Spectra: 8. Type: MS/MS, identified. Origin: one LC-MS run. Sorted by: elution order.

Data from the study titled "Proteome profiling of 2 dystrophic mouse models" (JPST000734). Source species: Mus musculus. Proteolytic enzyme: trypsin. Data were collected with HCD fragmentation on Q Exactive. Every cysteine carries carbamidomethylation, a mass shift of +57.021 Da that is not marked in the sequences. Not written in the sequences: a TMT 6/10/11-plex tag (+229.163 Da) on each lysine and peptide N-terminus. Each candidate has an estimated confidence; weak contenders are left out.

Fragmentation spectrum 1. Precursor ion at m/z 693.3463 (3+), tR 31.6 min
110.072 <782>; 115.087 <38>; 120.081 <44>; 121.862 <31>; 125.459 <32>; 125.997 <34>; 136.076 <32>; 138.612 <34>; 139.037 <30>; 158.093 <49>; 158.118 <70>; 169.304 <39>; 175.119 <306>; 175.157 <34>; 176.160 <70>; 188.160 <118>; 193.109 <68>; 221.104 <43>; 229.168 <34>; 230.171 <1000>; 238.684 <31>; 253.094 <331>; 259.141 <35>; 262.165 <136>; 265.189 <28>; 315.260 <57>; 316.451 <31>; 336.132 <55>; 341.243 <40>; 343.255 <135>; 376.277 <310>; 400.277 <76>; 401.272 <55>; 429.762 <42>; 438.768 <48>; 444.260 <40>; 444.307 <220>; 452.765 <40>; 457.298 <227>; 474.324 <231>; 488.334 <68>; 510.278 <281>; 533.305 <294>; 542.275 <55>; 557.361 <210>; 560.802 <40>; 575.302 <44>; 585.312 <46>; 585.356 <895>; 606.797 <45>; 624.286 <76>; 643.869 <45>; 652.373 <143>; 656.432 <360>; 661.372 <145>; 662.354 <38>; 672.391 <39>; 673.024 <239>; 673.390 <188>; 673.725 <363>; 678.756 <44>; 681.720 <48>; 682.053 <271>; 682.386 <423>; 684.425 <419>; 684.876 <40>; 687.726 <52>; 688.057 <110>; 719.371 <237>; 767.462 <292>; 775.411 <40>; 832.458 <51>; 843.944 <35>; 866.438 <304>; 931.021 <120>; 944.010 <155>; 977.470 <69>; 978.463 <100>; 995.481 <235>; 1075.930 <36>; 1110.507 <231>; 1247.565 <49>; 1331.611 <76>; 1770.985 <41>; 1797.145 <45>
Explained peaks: 175.119: y1+; 533.305: y5+; 662.354: y6+; 719.371: y7+; 866.438: y8+; 995.481: y9+; 1110.507: y10+; 1247.565: y11+; 624.286: y11++; 343.255: b1+; 400.277: b2+; 457.298: b3+; 585.356: b4+; 684.425: b5+; 542.275: b8++; 606.797: b9++; 158.093: y1-NH3+; 259.141: y2-NH3+; 977.470: y9-H2O+; 978.463: y9-NH3+; 767.462: b6-CH4SO+; 315.260: a1+; 557.361: a4+; 656.432: a5+; 110.072: immonium H; 120.081: immonium F; 230.171: whole tag
Ranking:
1) LGGQVM(ox)HDEFGEGTVTR	0.99
Molecular formula: C85[13C]4H141N24[15N]O30S
Precursor error: +3.3 ppm
Observed mass: 2077.017 Da
Residues whose order the peaks leave open: G13-T16

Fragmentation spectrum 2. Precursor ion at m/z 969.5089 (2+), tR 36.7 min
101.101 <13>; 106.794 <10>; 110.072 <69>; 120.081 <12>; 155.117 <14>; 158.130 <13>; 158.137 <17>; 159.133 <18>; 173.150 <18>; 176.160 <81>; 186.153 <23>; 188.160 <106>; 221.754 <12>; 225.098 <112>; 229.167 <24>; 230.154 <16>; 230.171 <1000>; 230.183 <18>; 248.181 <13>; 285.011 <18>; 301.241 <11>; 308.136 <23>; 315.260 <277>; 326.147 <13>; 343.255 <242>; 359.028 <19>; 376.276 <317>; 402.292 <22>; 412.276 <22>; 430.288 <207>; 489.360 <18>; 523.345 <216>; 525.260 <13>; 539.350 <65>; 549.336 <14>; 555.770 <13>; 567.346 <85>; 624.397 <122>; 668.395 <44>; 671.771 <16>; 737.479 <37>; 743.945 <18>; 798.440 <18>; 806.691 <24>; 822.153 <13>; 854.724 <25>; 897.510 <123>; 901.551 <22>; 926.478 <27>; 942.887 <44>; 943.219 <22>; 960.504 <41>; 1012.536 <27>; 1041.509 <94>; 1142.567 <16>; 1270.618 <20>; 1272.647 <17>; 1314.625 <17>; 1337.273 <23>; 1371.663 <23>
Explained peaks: 376.276: y1+; 523.345: y2+; 624.397: y3+; 737.479: y4+; 897.510: y5+; 1012.536: y6+; 1270.618: y8+; 1371.663: y9+; 343.255: b1+; 430.288: b2+; 567.346: b3+; 668.395: b4+; 926.478: b6+; 1041.509: b7+; 1314.625: b9+; 412.276: b2-H2O+; 549.336: b3-H2O+; 315.260: a1+; 402.292: a2+; 539.350: a3+; 960.504: parent-H2O++; 225.098: internal-SH; 308.136: internal-SHT-H2O; 326.147: internal-SHT; 110.072: immonium H; 120.081: immonium F; 230.171: whole tag
Ranking:
1) ISHTEEDCLTFK	0.99
Molecular formula: C79[13C]8H138N18[15N]2O27S
Precursor error: +3.2 ppm
Protein: Complement C3 (C3, P01027)
Residues: 1451-1462
Observed mass: 1937.003 Da
Residues whose order the peaks leave open: none

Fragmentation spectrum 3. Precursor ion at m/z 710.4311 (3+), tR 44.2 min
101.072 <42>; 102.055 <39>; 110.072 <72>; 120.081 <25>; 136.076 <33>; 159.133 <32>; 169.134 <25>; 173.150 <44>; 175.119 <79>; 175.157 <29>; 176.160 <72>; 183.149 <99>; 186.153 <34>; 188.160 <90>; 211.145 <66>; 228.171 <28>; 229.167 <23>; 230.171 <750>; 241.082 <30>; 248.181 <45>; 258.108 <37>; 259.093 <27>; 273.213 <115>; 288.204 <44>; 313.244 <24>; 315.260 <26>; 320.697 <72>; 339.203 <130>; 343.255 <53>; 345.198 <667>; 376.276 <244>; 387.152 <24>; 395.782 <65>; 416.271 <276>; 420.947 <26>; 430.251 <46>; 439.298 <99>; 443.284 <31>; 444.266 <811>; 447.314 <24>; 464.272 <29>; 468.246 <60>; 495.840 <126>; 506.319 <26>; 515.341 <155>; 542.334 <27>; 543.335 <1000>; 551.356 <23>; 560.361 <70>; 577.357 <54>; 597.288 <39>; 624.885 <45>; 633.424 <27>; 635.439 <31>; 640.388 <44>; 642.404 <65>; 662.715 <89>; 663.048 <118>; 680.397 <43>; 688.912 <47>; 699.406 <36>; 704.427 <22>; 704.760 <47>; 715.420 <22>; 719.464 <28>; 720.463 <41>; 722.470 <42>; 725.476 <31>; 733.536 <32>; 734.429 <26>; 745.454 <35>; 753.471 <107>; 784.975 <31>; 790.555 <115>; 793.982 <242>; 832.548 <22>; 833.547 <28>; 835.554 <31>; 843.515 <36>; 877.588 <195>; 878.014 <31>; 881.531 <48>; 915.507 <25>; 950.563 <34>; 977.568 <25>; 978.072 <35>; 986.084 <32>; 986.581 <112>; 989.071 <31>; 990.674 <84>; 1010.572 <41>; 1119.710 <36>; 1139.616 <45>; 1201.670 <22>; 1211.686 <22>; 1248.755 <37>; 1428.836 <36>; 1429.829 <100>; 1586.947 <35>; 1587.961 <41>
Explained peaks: 376.276: y1+; 733.536: y2+; 790.555: y3+; 395.782: y3++; 877.588: y4+; 439.298: y4++; 990.674: y5+; 495.840: y5++; 1119.710: y6+; 560.361: y6++; 1248.755: y7+; 624.885: y7++; 688.912: y8++; 745.454: y9++; 1586.947: y10+; 793.982: y10++; 843.515: y11++; 345.198: b1+; 444.266: b2+; 543.335: b3+; 640.388: b4+; 753.471: b5+; 881.531: b6+; 1010.572: b7+; 1139.616: b8+; 551.356: y6-H2O++; 680.397: y8-NH3++; 784.975: y10-H2O++; 416.271: a2+; 515.341: a3+; 725.476: a5+; 704.427: parent-H2O+++; 704.760: parent-NH3+++; 183.149: internal-PL-CO; 211.145: internal-PL; 241.082: internal-EE-H2O; 258.108: internal-QE; 259.093: internal-EE; 339.203: internal-PLQ; 387.152: internal-QEE; 468.246: internal-PLQE; 597.288: internal-PLQEE; 101.072: immonium Q; 102.055: immonium E; 230.171: whole tag; 1587.961: y10+ isotope
Ranking:
1) DVVPLQEELSGKK	0.99
Molecular formula: C87[13C]12H168N19[15N]3O28
Precursor error: +0.1 ppm
Protein: FYVE and coiled-coil domain-containing protein 1 (Fyco1, Q8VDC1)
Residues: 442-454
Observed mass: 2128.271 Da
Residues whose order the peaks leave open: none

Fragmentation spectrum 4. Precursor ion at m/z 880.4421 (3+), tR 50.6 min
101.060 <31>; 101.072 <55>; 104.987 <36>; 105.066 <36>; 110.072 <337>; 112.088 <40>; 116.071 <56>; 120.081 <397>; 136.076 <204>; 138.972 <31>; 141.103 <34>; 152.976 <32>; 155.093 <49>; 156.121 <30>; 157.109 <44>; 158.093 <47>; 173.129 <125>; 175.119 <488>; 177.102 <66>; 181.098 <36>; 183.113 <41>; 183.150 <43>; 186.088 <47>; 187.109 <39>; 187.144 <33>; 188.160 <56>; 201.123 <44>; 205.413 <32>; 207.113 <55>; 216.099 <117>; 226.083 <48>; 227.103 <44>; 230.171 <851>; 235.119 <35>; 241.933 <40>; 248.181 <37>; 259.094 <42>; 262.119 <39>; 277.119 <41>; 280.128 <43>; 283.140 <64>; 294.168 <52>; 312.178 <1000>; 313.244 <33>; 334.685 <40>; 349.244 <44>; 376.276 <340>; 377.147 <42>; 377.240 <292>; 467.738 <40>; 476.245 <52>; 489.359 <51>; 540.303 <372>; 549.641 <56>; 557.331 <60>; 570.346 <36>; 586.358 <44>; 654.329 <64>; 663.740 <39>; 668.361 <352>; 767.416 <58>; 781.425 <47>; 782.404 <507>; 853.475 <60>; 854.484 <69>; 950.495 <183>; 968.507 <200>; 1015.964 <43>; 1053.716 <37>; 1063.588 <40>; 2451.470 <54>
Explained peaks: 175.119: y1+; 312.178: y2+; 654.329: y5+; 767.416: y6+; 377.240: b1+; 540.303: b2+; 668.361: b3+; 782.404: b4+; 968.507: b6+; 157.109: y1-H2O+; 158.093: y1-NH3+; 294.168: y2-H2O+; 950.495: b6-H2O+; 1063.588: b7-H2O+; 349.244: a1+; 173.129: internal-SI-CO; 183.113: internal-SI-H2O; 186.088: internal-QG; 187.109: internal-VS; 201.123: internal-SI; 216.099: internal-SQ; 262.119: internal-GGF; 277.119: internal-FE; 101.072: immonium Q; 110.072: immonium H; 112.088: immonium R-NH3; 120.081: immonium F; 136.076: immonium Y; 230.171: whole tag
Ranking:
1) FYQNVSISQGEGGFEINLDHR	0.90
Molecular formula: C114[13C]4H176N31[15N]O37
Precursor error: +2.5 ppm
Protein: ATP synthase mitochondrial F1 complex assembly factor 2 (Atpaf2, Q91YY4)
Residues: 49-69
Observed mass: 2638.304 Da
Residues whose order the peaks leave open: V5-S6, I7-E15, N17-D19

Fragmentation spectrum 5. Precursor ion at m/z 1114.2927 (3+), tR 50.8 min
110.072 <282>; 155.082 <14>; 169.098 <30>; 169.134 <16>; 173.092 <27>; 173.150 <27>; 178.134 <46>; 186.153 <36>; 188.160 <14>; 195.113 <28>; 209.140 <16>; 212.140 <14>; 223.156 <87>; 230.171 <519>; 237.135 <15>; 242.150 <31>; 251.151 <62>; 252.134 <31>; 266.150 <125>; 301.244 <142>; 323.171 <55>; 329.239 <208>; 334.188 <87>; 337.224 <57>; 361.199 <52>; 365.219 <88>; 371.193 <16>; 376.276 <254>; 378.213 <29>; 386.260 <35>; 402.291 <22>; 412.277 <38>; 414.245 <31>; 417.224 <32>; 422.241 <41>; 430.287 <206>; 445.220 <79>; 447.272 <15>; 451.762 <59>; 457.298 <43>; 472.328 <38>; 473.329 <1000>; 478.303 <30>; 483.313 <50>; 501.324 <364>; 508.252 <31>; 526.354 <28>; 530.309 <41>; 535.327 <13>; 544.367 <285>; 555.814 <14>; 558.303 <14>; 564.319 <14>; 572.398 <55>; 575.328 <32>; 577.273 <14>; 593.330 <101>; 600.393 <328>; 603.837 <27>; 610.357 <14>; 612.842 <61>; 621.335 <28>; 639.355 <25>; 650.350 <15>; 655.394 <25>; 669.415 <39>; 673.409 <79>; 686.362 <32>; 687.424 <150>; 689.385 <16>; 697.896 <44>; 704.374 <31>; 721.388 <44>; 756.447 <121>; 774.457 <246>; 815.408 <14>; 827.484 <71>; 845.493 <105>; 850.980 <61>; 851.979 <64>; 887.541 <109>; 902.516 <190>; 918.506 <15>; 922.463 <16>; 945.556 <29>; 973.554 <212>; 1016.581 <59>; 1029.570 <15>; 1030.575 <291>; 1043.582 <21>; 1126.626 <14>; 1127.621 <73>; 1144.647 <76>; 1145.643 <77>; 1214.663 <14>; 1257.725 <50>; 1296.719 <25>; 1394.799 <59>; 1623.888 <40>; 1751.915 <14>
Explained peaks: 376.276: y1+; 473.329: y2+; 544.367: y3+; 673.409: y4+; 887.541: y6+; 1016.581: y7+; 1144.647: y8+; 1257.725: y9+; 697.896: y10++; 329.239: b1+; 430.287: b2+; 501.324: b3+; 600.393: b4+; 687.424: b5+; 774.457: b6+; 845.493: b7+; 902.516: b8+; 973.554: b9+; 1030.575: b10+; 1127.621: b11+; 526.354: y3-H2O+; 655.394: y4-H2O+; 1126.626: y8-H2O+; 689.385: y10-NH3++; 850.980: y13-H2O++; 412.277: b2-H2O+; 483.313: b3-H2O+; 669.415: b5-H2O+; 756.447: b6-H2O+; 827.484: b7-H2O+; 301.244: a1+; 402.291: a2+; 572.398: a4+; 945.556: a9+; 155.082: internal-GP; 169.098: internal-PA; 173.092: internal-TA; 195.113: internal-PP; 209.140: internal-VH-CO; 223.156: internal-HI-CO; 237.135: internal-VH; 242.150: internal-IQ; 251.151: internal-HI; 252.134: internal-GPP; 266.150: internal-PPA; 323.171: internal-AGPP; 334.188: internal-PVH; 365.219: internal-PPAV; 371.193: internal-IQE; 447.272: internal-PVHI; 478.303: internal-PPAVL; 508.252: internal-HIQE; 575.328: internal-PVHIQ; 593.330: internal-PPAVLD; 704.374: internal-PVHIQE; 110.072: immonium H; 230.171: whole tag; 1145.643: y8+ isotope
Ranking:
1) VTAVSSAGAGPPAVLDQPVHIQEITEAPK	0.99
Molecular formula: C143[13C]8H248N36[15N]2O46
Precursor error: +3.6 ppm
Protein: Myosin-binding protein H (Mybph, P70402)
Residues: 151-179
Observed mass: 3339.856 Da
Residues whose order the peaks leave open: P12-V19, I24-T25

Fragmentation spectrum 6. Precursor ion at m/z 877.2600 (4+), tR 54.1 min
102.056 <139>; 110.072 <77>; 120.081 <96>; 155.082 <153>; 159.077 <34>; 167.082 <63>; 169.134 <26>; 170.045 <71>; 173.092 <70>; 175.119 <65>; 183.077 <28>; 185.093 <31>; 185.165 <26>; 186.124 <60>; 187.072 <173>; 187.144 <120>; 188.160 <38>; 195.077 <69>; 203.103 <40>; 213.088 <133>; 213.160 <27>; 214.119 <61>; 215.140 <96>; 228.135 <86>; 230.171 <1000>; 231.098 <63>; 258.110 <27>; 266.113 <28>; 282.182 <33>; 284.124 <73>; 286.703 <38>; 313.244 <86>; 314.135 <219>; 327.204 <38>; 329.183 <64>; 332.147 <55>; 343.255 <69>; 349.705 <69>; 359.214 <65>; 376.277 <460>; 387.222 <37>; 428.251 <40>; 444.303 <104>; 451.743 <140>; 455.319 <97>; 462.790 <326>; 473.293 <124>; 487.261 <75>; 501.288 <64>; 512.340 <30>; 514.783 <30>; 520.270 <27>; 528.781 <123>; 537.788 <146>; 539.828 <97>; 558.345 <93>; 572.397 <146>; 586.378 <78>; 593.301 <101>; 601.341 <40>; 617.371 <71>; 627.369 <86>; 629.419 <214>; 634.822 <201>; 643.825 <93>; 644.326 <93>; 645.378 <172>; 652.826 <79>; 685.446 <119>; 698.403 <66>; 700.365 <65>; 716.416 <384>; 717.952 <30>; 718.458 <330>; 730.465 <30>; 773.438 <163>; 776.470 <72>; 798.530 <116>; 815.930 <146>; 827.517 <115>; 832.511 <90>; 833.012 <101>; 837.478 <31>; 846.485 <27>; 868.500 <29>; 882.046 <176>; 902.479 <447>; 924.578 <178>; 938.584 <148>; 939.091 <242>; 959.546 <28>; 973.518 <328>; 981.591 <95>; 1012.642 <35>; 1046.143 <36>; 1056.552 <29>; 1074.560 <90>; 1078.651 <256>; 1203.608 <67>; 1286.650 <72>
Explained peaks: 376.277: y1+; 572.397: y3+; 286.703: y3++; 629.419: y4+; 730.465: y5+; 827.517: y6+; 924.578: y7+; 462.790: y7++; 981.591: y8+; 1078.651: y9+; 539.828: y9++; 718.458: y10++; 832.511: y12++; 882.046: y13++; 938.584: y14++; 343.255: b1+; 444.303: b2+; 558.345: b3+; 645.378: b4+; 716.416: b5+; 773.438: b6+; 902.479: b7+; 973.518: b8+; 1074.560: b9+; 1203.608: b10+; 627.369: b4-H2O+; 698.403: b5-H2O+; 1056.552: b9-H2O+; 1286.650: b11-H2O+; 155.082: internal-PG; 159.077: internal-SA; 173.092: internal-AT; 185.165: internal-VI-CO; 186.124: internal-NV-CO; 187.072: internal-GE; 187.144: internal-TL-CO; 203.103: internal-TE-CO; 213.088: internal-TE-H2O; 213.160: internal-VI; 214.119: internal-NV; 215.140: internal-TL; 228.135: internal-LN; 231.098: internal-TE; 258.110: internal-AGE; 314.135: internal-TET-H2O; 327.204: internal-LNV; 329.183: internal-TLN; 332.147: internal-TET; 428.251: internal-TLNV; 455.319: internal-KP; 473.293: internal-DK; 512.340: internal-KPG; 586.378: internal-LDK; 685.446: internal-VLDK; 102.056: immonium E; 230.171: whole tag; 833.012: y12++ isotope; 939.091: y14++ isotope
Ranking:
1) LTNSAGEATETLNVIVLDKPGPPTGPVK	0.99
Molecular formula: C148[13C]12H268N35[15N]3O48
Precursor error: +2.8 ppm
Protein: Titin (Ttn, A2ASS6)
Residues: 24011-24038
Observed mass: 3505.011 Da
Residues whose order the peaks leave open: T11-V14, L17-D18, P26-V27

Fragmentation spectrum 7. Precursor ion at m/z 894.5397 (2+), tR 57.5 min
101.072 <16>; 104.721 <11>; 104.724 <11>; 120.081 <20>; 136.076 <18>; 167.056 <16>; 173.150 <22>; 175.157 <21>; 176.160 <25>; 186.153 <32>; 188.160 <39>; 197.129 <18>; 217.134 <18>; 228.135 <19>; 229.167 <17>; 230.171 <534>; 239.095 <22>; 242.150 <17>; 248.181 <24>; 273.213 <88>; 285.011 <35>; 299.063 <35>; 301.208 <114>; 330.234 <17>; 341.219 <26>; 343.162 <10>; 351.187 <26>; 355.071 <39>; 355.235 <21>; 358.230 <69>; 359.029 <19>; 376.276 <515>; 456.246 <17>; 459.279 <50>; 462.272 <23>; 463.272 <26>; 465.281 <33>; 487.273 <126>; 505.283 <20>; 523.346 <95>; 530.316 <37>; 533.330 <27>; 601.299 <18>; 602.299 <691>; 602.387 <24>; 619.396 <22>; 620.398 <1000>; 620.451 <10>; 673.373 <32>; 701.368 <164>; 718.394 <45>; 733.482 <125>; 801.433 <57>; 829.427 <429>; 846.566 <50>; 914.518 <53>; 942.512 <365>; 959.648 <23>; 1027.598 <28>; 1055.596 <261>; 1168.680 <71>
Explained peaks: 376.276: y1+; 523.346: y2+; 620.398: y3+; 733.482: y4+; 846.566: y5+; 959.648: y6+; 301.208: b1+; 358.230: b2+; 487.273: b3+; 602.299: b4+; 701.368: b5+; 829.427: b6+; 942.512: b7+; 1055.596: b8+; 1168.680: b9+; 602.387: y3-H2O+; 273.213: a1+; 330.234: a2+; 459.279: a3+; 673.373: a5+; 801.433: a6+; 914.518: a7+; 1027.598: a8+; 228.135: internal-VQ; 242.150: internal-QL; 341.219: internal-VQL; 343.162: internal-DVQ; 355.235: internal-QLL; 456.246: internal-DVQL; 101.072: immonium Q; 120.081: immonium F; 230.171: whole tag
Ranking:
1) AGEDVQLLIPFK	0.99
Molecular formula: C78[13C]8H140N16[15N]2O22
Precursor error: +2.8 ppm
Protein: Titin (Ttn, A2ASS6)
Residues: 29074-29085
Observed mass: 1787.065 Da
Residues whose order the peaks leave open: none

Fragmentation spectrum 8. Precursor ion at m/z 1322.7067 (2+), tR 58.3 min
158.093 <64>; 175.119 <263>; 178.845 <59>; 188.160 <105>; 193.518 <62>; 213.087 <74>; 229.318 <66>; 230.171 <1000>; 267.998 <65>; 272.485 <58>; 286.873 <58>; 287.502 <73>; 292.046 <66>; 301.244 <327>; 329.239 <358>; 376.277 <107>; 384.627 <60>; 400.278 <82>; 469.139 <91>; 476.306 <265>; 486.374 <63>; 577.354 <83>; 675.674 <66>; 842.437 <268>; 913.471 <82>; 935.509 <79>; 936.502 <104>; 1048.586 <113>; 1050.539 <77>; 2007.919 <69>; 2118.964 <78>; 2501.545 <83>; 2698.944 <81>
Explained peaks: 175.119: y1+; 842.437: y8+; 913.471: y9+; 1050.539: y10+; 329.239: b1+; 476.306: b2+; 577.354: b3+; 935.509: b6+; 1048.586: b7+; 158.093: y1-NH3+; 301.244: a1+; 230.171: whole tag
Ranking:
1) VFTTQELVQAFTHAPAALEADR	0.90
Molecular formula: C116[13C]4H187N30[15N]O36
Precursor error: +4.9 ppm
Protein: Activator of 90 kDa heat shock protein ATPase homolog 1 (Ahsa1, Q8BK64)
Residues: 225-246
Observed mass: 2643.399 Da
Residues whose order the peaks leave open: T4-E6, V8-T12, P15-D21